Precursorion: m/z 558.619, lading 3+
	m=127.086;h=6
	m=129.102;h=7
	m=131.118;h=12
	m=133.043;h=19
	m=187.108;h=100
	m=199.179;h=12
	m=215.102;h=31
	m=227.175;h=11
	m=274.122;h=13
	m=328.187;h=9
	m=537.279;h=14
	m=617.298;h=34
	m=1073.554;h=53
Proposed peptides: {"DVIIC[Carbamidomethyl]PDASLEDAKK": "90%"}
Monoisotopic mass: 1672.8342 Da
Bond coverage: 4 of 14
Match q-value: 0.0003
Source protein: Parkinson disease protein 7 homolog (PARK7, A0A8C0MWN2)
Taxon: Canis lupus
Neutral mass: 1672.835 Da
Order taken from the database: D1-V2, P6-K15
Ion assignments: y1-H2O 129.102 | imm(C(cam)) 133.043 | a2 187.108 | internal-II-CO 199.179 | b2 215.102 | internal-II 227.175 | internal-IC[Carbamidomethyl] 274.122 | b3 328.187 | y10^2 537.279 | y11^2 617.298 | y10 1073.554

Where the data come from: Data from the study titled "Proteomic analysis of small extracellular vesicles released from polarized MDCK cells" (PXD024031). The sample comes from Canis lupus familiaris. Experimental condition: strain: MDCK; material: small extracellular vesicles (100,000 g pellet) from conditioned medium; medium: culture medium without fetal bovine serum. Digest: trypsin. Acquired on Q Exactive.